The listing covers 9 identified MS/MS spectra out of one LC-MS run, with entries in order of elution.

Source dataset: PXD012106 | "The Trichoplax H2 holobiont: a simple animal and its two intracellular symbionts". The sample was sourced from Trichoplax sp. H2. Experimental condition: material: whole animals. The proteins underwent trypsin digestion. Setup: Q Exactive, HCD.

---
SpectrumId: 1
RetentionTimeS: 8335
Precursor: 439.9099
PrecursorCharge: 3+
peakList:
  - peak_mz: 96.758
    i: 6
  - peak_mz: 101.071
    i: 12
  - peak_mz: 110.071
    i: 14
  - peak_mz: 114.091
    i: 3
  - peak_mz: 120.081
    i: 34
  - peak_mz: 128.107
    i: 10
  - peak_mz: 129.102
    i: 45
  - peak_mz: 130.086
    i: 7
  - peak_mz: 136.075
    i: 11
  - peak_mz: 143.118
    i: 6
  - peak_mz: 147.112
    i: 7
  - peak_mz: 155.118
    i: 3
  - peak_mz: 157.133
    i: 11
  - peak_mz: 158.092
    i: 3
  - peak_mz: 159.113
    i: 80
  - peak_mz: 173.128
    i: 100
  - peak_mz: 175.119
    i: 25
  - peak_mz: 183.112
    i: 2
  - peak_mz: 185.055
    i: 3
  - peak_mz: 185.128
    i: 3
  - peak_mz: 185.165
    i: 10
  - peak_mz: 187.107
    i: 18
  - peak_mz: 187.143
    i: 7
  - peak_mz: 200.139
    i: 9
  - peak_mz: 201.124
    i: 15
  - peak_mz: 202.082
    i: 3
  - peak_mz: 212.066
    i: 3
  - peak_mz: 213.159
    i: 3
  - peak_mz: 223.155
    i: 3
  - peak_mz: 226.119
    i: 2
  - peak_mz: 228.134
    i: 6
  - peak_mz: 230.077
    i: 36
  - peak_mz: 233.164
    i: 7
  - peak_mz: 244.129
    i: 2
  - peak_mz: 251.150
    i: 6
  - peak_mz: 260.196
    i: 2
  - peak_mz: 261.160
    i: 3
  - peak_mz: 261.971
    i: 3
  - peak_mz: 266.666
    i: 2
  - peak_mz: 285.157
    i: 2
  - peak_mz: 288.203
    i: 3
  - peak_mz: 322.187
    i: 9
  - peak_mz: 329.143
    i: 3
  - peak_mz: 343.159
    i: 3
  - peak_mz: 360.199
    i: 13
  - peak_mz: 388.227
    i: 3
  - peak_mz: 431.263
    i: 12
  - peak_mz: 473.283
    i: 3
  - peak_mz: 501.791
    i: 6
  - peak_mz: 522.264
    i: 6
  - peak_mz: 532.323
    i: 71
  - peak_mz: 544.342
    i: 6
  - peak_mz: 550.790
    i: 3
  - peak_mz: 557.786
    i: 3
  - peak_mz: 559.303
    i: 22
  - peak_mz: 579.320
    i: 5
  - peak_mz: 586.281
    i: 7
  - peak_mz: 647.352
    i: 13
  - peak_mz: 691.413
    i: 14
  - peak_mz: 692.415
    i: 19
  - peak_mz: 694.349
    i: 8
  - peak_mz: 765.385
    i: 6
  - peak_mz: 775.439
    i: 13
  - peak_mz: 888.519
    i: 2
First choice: TVDNIKDPLFR
Probability correct: 0.99
Identified fragments: 175.119 -> y1; 322.187 -> y2; 532.323 -> y4; 266.666 -> y4++; 647.352 -> y5; 775.439 -> y6; 388.227 -> y6++; 501.791 -> y8++; 559.303 -> y9++; 201.124 -> b2; 158.092 -> y1-NH3; 550.790 -> y9-NH3++; 183.112 -> b2-H2O; 173.128 -> a2; 200.139 -> internal-NI-CO; 202.082 -> internal-DN-CO; 228.134 -> internal-NI; 230.077 -> internal-DN; 233.164 -> internal-LF-CO; 244.129 -> internal-KD; 261.160 -> internal-LF; 329.143 -> internal-VDN; 343.159 -> internal-DNI; 120.081 -> immonium F

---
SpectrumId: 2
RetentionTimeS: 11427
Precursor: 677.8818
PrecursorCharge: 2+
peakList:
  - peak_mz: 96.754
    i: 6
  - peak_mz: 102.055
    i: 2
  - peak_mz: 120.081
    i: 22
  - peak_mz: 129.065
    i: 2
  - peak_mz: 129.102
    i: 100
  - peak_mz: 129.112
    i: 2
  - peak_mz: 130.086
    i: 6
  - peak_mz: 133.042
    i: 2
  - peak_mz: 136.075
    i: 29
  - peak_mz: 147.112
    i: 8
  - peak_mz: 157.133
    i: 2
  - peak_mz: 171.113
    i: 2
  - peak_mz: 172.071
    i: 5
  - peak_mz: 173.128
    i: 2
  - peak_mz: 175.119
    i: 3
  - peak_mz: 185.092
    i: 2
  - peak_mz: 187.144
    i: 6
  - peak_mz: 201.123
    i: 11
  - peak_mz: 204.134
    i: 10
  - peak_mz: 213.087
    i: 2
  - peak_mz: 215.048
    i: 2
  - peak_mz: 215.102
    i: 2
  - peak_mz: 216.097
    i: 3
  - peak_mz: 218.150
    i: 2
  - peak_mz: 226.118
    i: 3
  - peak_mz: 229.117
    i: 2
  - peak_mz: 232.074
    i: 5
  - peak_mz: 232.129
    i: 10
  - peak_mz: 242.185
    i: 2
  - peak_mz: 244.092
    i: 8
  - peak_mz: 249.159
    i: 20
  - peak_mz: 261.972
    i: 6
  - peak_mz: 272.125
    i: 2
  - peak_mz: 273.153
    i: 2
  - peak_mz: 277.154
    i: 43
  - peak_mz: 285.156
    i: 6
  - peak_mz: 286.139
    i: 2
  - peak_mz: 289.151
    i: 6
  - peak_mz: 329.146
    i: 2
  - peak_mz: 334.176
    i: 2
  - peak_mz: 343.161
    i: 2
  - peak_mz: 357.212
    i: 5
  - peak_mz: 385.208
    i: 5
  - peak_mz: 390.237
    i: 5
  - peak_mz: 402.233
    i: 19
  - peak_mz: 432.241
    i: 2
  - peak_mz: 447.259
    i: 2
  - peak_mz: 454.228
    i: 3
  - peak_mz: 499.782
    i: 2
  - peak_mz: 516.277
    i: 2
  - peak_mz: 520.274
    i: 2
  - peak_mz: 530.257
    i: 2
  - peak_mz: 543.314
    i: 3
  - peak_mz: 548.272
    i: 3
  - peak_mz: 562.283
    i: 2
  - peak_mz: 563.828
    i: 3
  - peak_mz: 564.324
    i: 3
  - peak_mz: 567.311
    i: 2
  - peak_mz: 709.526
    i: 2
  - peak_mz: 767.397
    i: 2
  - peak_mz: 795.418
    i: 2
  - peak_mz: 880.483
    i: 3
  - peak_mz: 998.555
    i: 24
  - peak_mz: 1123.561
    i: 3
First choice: DLKPENLLLDGK
Probability correct: 0.90
Identified fragments: 147.112 -> y1; 204.134 -> y2; 432.241 -> y4; 998.555 -> y9; 499.782 -> y9++; 563.828 -> y10++; 229.117 -> b2; 357.212 -> b3; 129.102 -> y1-H2O; 130.086 -> y1-NH3; 567.311 -> b10-H2O++; 201.123 -> a2; 102.055 -> immonium E; 564.324 -> y10++ isotope

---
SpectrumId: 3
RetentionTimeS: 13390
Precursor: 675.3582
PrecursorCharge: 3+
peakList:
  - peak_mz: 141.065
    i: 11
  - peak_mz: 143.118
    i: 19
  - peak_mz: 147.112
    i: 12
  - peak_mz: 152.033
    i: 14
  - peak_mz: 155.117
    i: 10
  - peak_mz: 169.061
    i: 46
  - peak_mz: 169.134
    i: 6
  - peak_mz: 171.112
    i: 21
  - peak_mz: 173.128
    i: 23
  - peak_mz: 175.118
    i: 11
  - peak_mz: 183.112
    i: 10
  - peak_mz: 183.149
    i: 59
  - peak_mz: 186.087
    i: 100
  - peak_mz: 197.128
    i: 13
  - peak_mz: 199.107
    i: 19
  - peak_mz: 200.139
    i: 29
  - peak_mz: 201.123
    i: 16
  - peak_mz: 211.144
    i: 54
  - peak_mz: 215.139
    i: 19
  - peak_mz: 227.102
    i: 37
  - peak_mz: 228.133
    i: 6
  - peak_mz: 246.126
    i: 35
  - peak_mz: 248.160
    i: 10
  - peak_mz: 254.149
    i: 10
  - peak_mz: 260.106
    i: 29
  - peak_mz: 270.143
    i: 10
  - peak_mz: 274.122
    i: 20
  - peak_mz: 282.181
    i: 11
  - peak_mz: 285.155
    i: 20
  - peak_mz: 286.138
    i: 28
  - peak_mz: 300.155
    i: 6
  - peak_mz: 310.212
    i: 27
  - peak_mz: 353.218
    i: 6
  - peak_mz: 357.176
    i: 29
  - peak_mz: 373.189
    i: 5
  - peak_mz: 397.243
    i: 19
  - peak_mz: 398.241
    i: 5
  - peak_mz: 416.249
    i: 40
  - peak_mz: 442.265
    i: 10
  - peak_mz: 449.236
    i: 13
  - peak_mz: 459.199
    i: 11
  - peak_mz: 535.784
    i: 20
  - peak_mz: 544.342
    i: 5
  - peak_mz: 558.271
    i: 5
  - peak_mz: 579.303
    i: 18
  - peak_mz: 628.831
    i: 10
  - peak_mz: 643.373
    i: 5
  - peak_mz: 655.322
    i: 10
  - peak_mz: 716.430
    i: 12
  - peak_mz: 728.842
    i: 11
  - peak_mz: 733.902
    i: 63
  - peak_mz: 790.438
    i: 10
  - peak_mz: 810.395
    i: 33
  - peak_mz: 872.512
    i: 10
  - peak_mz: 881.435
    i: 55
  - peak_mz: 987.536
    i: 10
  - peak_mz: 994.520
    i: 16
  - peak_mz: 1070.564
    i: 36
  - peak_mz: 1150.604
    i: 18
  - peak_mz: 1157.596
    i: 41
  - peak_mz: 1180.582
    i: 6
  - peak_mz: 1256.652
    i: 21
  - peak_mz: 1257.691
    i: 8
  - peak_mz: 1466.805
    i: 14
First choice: GQVC(cam)LPIVSPENWKPATK
Probability correct: 0.99
Identified fragments: 147.112 -> y1; 248.160 -> y2; 416.249 -> y4; 544.342 -> y5; 1070.564 -> y9; 535.784 -> y9++; 1157.596 -> y10; 579.303 -> y10++; 1256.652 -> y11; 628.831 -> y11++; 1466.805 -> y13; 733.902 -> y13++; 790.438 -> y14++; 186.087 -> b2; 285.155 -> b3; 558.271 -> b5; 655.322 -> b6; 1180.582 -> b11; 398.241 -> y4-H2O; 169.061 -> b2-NH3; 270.143 -> internal-PAT; 310.212 -> internal-PIV; 373.189 -> internal-VC(cam)L; 397.243 -> internal-PIVS

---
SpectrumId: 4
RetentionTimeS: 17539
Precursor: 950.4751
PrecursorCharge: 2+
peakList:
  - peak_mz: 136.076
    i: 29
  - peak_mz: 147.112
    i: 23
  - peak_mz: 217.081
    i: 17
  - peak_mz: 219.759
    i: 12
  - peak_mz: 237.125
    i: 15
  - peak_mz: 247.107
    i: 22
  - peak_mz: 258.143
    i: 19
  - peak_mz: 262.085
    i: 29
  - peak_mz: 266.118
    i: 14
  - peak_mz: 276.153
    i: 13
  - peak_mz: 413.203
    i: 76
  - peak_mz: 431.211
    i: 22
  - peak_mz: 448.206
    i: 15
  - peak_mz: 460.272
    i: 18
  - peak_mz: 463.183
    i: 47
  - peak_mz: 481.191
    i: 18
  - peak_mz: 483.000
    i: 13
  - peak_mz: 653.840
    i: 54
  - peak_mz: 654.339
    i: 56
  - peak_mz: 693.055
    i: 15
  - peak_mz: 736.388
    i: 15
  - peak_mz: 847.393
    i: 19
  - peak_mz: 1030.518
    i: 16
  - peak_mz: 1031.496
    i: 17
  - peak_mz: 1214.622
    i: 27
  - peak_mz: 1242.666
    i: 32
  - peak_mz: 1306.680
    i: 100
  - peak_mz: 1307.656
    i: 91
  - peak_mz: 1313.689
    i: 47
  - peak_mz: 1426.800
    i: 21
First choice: TDITYPAGFM(ox)DVIAIEK
Probability correct: 0.90
Identified fragments: 147.112 -> y1; 276.153 -> y2; 460.272 -> y4; 1306.680 -> y12; 653.840 -> y12++; 217.081 -> b2; 431.211 -> b4; 258.143 -> y2-H2O; 1242.666 -> y12-CH4SO; 413.203 -> b4-H2O; 136.076 -> immonium Y; 654.339 -> y12++ isotope

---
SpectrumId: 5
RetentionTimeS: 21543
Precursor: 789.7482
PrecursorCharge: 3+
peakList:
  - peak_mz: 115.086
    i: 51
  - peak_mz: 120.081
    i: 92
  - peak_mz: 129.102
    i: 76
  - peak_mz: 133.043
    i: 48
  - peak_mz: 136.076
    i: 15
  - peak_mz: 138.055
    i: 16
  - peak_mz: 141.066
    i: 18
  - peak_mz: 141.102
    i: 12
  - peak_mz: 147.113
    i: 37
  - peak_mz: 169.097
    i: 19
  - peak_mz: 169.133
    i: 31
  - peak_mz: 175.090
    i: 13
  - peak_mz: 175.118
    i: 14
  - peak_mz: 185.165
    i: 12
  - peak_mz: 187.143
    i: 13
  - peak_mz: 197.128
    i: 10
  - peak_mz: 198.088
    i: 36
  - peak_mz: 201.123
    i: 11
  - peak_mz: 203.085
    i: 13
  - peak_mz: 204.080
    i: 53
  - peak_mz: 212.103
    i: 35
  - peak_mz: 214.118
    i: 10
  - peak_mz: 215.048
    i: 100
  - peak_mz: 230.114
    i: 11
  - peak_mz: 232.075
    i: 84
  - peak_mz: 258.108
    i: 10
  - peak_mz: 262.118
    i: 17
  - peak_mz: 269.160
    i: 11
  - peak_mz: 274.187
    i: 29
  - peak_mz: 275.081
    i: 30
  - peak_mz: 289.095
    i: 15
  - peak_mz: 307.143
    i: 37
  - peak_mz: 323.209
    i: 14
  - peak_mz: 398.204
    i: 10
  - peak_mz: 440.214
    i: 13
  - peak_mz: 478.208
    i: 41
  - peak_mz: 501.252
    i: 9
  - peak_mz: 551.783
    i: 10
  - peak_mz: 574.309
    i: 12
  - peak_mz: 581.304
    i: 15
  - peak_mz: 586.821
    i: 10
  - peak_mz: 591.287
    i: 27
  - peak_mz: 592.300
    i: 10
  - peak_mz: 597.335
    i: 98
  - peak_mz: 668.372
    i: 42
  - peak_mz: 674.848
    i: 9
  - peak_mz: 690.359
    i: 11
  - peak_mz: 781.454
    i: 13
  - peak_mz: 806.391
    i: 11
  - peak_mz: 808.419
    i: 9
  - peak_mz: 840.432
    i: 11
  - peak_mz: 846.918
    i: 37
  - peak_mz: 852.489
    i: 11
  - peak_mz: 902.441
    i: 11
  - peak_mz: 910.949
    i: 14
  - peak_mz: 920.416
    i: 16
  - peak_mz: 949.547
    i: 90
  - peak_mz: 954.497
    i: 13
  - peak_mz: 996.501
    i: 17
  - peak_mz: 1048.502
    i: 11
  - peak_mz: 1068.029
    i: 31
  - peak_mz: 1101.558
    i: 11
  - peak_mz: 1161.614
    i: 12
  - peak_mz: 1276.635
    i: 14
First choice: KLTGDPNLDFVAM(ox)PALAPPEVR
Probability correct: 0.90
Identified fragments: 175.118 -> y1; 274.187 -> y2; 597.335 -> y5; 668.372 -> y6; 781.454 -> y7; 852.489 -> y8; 949.547 -> y9; 954.497 -> b9; 1101.558 -> b10; 592.300 -> b11-NH3++; 440.214 -> internal-DPNL; 120.081 -> immonium F
Looks chimeric with: AC(cam)GGSIQTSVQDLKDDVLGNC(cam)K, charge 3, m/z 789.04; its peaks: 147.113 -> y1; 232.075 -> b2; 289.095 -> b3; 307.143 -> y2; 478.208 -> y4; 591.287 -> y5; 690.359 -> y6; 920.416 -> y8; 1048.502 -> y9

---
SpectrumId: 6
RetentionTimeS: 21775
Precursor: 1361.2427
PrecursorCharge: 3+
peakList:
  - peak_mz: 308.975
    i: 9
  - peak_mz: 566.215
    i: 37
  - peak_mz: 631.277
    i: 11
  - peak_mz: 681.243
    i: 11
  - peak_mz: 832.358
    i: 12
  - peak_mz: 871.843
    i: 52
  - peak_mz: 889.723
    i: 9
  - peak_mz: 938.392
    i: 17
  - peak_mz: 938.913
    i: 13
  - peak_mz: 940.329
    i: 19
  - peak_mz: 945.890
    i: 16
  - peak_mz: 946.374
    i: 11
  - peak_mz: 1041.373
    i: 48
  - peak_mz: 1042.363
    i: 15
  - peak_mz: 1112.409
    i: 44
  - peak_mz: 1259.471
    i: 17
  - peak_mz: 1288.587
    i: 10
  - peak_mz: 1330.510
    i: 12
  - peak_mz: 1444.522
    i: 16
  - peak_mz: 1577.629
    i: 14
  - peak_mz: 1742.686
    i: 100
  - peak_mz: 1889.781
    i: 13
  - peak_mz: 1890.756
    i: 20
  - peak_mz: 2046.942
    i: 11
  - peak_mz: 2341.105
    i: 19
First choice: TGQC(cam)QQTFTGHESDINAVAFFPNSNAFATGSDDAC(cam)C(cam)R
Probability correct: 0.90
Identified fragments: 566.215 -> y4; 681.243 -> y5; 940.329 -> y8; 1041.373 -> y9; 1112.409 -> y10; 1259.471 -> y11; 1330.510 -> y12; 1742.686 -> y16; 871.843 -> y16++; 1889.781 -> y17; 1577.629 -> b14; 938.392 -> b17++

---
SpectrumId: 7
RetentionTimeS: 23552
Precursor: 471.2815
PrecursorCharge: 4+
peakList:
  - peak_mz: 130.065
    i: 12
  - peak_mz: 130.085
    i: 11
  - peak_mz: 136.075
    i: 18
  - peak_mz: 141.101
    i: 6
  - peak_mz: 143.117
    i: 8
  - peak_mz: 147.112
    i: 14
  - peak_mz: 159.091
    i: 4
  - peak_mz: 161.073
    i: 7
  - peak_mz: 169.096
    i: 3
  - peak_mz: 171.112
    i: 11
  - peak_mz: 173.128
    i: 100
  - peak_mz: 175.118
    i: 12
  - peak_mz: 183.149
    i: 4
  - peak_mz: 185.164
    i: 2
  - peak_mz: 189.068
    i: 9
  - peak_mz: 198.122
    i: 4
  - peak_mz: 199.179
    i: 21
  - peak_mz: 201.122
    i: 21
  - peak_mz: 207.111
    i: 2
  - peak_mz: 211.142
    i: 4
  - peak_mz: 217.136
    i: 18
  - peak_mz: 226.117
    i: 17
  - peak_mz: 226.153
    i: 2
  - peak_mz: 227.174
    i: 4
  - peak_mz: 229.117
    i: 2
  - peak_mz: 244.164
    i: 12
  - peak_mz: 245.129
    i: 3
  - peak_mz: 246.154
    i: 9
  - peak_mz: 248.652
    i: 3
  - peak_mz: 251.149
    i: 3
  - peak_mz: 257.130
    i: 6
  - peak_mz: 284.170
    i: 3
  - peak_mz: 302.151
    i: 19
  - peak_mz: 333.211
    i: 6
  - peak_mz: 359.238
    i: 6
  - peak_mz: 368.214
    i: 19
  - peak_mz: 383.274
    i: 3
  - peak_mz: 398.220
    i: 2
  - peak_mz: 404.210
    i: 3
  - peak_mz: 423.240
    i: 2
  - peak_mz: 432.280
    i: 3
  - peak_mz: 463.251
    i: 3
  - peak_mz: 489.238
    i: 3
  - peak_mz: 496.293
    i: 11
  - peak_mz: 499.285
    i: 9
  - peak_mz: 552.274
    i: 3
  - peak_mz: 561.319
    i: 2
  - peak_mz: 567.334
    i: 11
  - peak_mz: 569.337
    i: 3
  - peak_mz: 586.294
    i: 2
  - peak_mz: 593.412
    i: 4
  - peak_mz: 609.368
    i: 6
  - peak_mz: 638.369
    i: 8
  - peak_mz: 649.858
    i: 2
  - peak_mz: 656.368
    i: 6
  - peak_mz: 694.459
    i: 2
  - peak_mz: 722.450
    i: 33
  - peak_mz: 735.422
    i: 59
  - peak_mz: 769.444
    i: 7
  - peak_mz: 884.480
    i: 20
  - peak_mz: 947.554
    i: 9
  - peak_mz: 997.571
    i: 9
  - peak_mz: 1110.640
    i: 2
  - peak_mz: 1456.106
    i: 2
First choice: SILIRPLEPQPAAHLAR
Probability correct: 0.99
Identified fragments: 175.118 -> y1; 246.154 -> y2; 359.238 -> y3; 496.293 -> y4; 248.652 -> y4++; 567.334 -> y5; 284.170 -> y5++; 638.369 -> y6; 735.422 -> y7; 368.214 -> y7++; 201.122 -> b2; 173.128 -> a2; 141.101 -> internal-PA-CO; 169.096 -> internal-PA; 183.149 -> internal-PL-CO; 198.122 -> internal-PQ-CO; 199.179 -> internal-IL-CO; 211.142 -> internal-PL; 226.117 -> internal-PQ; 227.174 -> internal-IL; 251.149 -> internal-HL; 383.274 -> internal-LIR

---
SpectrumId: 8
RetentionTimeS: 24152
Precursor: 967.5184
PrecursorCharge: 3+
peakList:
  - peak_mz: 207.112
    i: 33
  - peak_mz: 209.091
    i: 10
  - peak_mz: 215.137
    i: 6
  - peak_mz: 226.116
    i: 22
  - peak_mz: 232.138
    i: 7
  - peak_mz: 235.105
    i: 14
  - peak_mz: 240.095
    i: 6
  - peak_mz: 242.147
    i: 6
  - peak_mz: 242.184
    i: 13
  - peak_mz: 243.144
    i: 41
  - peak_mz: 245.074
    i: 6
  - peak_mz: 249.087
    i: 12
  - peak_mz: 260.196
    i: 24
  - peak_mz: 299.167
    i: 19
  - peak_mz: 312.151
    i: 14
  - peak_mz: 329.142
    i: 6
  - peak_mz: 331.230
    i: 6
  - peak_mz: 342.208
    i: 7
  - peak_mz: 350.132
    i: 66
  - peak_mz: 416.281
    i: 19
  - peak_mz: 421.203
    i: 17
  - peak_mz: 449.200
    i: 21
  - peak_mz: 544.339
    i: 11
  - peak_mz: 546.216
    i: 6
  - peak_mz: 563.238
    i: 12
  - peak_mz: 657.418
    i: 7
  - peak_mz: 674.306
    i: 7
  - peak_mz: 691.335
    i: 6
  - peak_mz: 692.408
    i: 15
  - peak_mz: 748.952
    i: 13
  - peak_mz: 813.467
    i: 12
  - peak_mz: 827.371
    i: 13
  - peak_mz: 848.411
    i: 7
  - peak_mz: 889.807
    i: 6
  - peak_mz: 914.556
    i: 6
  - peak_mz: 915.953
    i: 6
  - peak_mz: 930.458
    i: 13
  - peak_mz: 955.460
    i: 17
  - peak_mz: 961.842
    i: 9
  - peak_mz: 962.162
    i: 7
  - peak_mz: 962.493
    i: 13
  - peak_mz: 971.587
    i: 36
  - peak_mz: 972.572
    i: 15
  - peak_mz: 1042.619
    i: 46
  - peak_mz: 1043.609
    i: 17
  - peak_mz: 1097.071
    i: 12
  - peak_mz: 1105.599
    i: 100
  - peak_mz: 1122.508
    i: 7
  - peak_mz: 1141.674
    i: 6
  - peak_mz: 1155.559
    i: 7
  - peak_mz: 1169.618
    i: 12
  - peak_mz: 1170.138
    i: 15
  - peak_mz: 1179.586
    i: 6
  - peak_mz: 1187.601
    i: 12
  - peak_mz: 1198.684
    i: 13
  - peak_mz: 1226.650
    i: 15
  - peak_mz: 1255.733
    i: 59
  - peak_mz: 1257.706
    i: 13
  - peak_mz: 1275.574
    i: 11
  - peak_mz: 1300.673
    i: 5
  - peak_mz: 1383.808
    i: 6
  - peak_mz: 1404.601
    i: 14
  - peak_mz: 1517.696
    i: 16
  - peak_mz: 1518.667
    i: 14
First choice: SFDVNKPGSEVDELKGGVAGGSILQGVLK
Probability correct: 0.99
Identified fragments: 260.196 -> y2; 416.281 -> y4; 544.339 -> y5; 657.418 -> y6; 914.556 -> y9; 971.587 -> y10; 1042.619 -> y11; 1141.674 -> y12; 1198.684 -> y13; 1255.733 -> y14; 1383.808 -> y15; 692.408 -> y15++; 748.952 -> y16++; 813.467 -> y17++; 1105.599 -> y23++; 1169.618 -> y24++; 1226.650 -> y25++; 235.105 -> b2; 350.132 -> b3; 449.200 -> b4; 563.238 -> b5; 691.335 -> b6; 1275.574 -> b12; 1404.601 -> b13; 1517.696 -> b14; 242.184 -> y2-H2O; 1097.071 -> y23-NH3++; 546.216 -> b5-NH3; 674.306 -> b6-NH3; 207.112 -> a2; 421.203 -> a4; 961.842 -> p-NH3+++; 242.147 -> internal-LQ; 243.144 -> internal-NK; 245.074 -> internal-DE; 299.167 -> internal-LQG; 329.142 -> internal-DVN; 342.208 -> internal-VNK

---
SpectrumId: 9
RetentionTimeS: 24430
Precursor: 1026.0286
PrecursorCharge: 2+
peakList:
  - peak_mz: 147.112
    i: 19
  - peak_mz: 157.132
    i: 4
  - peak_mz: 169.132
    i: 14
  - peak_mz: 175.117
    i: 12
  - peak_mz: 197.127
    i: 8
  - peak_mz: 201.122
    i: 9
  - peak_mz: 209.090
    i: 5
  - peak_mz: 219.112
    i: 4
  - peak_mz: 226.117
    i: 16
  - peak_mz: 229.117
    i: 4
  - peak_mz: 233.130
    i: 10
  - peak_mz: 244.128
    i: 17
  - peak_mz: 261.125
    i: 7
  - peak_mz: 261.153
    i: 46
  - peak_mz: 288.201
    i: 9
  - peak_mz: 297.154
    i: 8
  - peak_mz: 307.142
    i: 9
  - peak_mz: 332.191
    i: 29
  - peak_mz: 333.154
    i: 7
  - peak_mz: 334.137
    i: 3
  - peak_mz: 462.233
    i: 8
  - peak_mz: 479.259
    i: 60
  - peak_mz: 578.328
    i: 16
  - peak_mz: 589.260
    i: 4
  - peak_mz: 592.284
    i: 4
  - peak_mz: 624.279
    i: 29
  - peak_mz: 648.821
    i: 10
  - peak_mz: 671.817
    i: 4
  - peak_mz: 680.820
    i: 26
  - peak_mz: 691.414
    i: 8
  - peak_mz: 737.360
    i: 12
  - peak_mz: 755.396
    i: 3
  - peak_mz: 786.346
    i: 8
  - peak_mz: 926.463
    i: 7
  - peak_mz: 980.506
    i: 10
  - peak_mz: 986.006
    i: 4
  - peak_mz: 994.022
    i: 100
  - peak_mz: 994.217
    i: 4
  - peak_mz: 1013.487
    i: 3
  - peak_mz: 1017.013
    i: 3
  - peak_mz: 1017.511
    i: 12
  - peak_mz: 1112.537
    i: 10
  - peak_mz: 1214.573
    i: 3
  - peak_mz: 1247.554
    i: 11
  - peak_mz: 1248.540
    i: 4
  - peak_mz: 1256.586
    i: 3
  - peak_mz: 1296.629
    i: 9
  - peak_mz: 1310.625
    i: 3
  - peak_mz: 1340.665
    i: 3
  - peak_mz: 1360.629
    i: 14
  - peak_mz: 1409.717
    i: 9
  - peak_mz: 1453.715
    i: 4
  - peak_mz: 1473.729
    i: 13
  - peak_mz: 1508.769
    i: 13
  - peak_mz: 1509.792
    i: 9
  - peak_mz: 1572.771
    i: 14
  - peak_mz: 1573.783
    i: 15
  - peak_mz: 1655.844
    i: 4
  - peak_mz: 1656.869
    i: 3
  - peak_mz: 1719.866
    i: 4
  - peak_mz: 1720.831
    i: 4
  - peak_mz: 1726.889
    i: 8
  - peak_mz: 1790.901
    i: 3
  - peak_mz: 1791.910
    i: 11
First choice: M(ox)LSEDELRDAALLVFANK
Probability correct: 0.90
Identified fragments: 147.112 -> y1; 261.153 -> y2; 332.191 -> y3; 479.259 -> y4; 578.328 -> y5; 691.414 -> y6; 261.125 -> b2; 1247.554 -> b11; 624.279 -> b11++; 1360.629 -> b12; 680.820 -> b12++; 1473.729 -> b13; 737.360 -> b13++; 1572.771 -> b14; 1719.866 -> b15; 1790.901 -> b16; 244.128 -> y2-NH3; 462.233 -> y4-NH3; 197.127 -> b2-CH4SO; 1296.629 -> b12-CH4SO; 671.817 -> b12-H2O++; 1409.717 -> b13-CH4SO; 1726.889 -> b16-CH4SO; 233.130 -> a2; 994.022 -> p-CH4SO++; 1017.013 -> p-H2O++; 1017.511 -> p-NH3++; 201.122 -> internal-LS; 219.112 -> internal-FA; 333.154 -> internal-FAN; 1573.783 -> b14 isotope